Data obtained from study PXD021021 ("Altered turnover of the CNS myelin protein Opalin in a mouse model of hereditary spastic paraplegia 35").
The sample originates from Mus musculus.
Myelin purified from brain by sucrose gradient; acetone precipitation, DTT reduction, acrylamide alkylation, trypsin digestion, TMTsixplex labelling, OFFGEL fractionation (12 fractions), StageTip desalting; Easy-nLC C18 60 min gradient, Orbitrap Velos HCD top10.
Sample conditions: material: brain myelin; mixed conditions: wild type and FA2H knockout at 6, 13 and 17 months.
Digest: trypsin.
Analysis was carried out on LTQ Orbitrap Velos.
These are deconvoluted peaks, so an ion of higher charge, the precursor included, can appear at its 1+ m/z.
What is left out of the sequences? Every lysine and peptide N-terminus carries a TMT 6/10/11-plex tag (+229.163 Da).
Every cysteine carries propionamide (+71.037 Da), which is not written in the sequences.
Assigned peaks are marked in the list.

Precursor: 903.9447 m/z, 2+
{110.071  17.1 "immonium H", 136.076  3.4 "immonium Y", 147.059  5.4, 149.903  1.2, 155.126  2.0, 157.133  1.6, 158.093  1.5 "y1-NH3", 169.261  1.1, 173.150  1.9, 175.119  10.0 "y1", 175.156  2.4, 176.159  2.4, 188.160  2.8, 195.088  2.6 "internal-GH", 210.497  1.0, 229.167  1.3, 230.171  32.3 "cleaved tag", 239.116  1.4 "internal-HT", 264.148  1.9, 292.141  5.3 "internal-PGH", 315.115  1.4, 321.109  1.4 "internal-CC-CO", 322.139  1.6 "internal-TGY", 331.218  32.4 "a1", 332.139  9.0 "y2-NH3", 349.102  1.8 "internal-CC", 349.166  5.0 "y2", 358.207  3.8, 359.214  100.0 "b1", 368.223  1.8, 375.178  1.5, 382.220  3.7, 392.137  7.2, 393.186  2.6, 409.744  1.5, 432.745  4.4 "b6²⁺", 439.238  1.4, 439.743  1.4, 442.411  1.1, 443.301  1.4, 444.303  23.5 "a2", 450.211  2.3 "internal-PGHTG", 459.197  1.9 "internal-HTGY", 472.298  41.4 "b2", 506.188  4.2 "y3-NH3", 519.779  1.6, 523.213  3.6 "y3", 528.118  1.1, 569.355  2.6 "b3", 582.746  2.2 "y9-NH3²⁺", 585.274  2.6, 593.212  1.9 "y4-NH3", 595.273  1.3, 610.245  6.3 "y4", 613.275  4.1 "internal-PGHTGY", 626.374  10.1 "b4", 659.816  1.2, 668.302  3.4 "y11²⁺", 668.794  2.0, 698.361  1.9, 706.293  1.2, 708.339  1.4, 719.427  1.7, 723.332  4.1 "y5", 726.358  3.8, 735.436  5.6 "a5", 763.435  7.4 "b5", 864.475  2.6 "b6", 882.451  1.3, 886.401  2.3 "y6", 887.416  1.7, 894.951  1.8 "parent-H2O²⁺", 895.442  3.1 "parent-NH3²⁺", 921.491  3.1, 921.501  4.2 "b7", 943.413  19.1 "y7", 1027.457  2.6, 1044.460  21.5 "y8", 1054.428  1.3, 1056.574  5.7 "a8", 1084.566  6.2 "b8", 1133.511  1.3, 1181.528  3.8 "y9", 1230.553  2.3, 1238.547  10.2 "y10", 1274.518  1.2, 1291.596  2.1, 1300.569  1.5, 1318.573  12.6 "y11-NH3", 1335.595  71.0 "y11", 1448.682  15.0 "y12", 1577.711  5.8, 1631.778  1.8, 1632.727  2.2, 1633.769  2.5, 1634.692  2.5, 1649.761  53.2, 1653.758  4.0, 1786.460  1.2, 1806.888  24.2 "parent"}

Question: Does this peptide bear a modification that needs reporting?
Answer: No modifications to list.

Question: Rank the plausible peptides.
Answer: ELPGHTGYLSCCR
Estimated confidence: 99%

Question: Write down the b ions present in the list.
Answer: b1, b2, b3, b4, b5, b6, b7 and b8.

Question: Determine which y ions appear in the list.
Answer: y1, y2, y3, y4, y5, y6, y7, y8, y9, y10, y11 and y12.

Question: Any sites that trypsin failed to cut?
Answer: Zero.